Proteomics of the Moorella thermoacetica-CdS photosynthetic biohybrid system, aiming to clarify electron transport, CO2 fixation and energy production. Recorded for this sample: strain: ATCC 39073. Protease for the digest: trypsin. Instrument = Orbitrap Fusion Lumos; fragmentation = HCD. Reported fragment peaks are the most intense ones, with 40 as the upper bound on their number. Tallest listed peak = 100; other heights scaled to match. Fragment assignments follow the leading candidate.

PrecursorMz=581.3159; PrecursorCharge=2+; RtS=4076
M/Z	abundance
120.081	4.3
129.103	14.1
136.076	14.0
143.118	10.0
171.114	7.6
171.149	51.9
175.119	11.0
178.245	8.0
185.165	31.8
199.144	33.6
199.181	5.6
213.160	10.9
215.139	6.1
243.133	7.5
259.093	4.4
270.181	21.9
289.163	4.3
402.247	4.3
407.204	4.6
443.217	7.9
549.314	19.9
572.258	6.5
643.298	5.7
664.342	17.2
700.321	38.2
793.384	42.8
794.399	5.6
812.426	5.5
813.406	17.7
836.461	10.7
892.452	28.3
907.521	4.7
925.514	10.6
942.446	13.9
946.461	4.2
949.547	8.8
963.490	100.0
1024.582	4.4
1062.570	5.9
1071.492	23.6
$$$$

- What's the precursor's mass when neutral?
  It is 1160.617 Da, since (m/z − 1.00728) × 2 gives that value.

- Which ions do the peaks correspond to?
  [(175.12, "y1 +R"), (289.16, "y2 +N"), (402.25, "y3 +I"), (549.31, "y4 +F"), (664.34, "y5 +D"), (793.38, "y6 +E"), (892.45, "y7 +V"), (963.49, "y8 +A"), (199.14, "b2 +VV"), (270.18, "b3 +A"), (946.46, "y8-NH3"), (171.15, "a2"), (143.12, "internal VA-CO"), (171.11, "internal VA"), (120.08, "immonium F")]

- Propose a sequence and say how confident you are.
  * VVAVEDFINR (confidence 99%)
Looks chimeric with: VLGNKPASGTVIIEELGAEHMR, charge 4, m/z 581.06; its peaks: b2 213.16, y3 443.22, y4 572.26, y5 643.30, y6 700.32, y7 813.41, b10 925.51, y8 942.45, b11 1024.58, y9 1071.49